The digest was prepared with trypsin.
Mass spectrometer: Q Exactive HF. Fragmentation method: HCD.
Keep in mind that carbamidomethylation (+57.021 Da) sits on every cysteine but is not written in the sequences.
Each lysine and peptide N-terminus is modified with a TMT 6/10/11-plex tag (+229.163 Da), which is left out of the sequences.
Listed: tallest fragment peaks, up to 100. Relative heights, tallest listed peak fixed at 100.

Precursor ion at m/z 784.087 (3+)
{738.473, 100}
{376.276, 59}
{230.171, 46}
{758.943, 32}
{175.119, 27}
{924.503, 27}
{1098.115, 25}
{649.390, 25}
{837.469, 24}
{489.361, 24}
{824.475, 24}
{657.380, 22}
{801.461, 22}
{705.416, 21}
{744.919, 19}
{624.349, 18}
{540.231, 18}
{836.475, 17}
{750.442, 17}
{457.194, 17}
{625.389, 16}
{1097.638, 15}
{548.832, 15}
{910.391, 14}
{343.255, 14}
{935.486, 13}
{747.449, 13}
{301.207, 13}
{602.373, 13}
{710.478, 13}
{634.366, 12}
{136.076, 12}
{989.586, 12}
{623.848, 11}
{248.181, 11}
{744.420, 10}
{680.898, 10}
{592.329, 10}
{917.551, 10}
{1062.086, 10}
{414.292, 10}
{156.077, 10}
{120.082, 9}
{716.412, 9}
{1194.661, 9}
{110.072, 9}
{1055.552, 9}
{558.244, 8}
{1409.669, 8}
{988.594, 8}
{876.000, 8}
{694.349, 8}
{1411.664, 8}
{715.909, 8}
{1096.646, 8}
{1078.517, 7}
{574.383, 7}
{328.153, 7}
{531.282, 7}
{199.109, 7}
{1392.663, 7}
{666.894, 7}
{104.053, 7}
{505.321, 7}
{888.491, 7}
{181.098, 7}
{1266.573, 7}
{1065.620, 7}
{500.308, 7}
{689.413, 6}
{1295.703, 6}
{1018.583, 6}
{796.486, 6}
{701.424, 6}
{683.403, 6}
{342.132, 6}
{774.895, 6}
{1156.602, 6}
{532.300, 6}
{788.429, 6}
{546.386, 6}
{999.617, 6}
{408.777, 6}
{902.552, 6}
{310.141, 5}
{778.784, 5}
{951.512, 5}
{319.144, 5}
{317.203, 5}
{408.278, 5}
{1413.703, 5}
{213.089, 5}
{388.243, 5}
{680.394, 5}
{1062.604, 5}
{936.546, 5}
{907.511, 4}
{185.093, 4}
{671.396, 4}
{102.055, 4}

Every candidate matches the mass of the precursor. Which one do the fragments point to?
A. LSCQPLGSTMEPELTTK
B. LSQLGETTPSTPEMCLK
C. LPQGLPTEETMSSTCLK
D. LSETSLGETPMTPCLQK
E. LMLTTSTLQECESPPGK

LPQGLPTEETMSSTCLK, choice C. Matched b and y ions per candidate: 3 for A, 4 for B, 14 for C, 2 for D and 2 for E.

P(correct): 99%
Ion assignments:
376.276,y1
489.361,y2
649.390,y3
750.442,y4
837.469,y5
924.503,y6
1055.552,y7
1156.602,y8
343.255,b1
625.389,b4
738.473,b5
1065.620,b8
1194.661,b9
1295.703,b10
710.478,a5
310.141,int PTE-H2O
328.153,int PTE
457.194,int PTEE
558.244,int PTEET
102.055,immonium E
104.053,immonium M
230.171,cleaved tag
Probable second peptide in the scan: LKDSCPSIAGIIEEK (3+), giving y2 505.321, y3 634.366, y4 747.449, y6 917.551, y7 988.594, b5 1062.604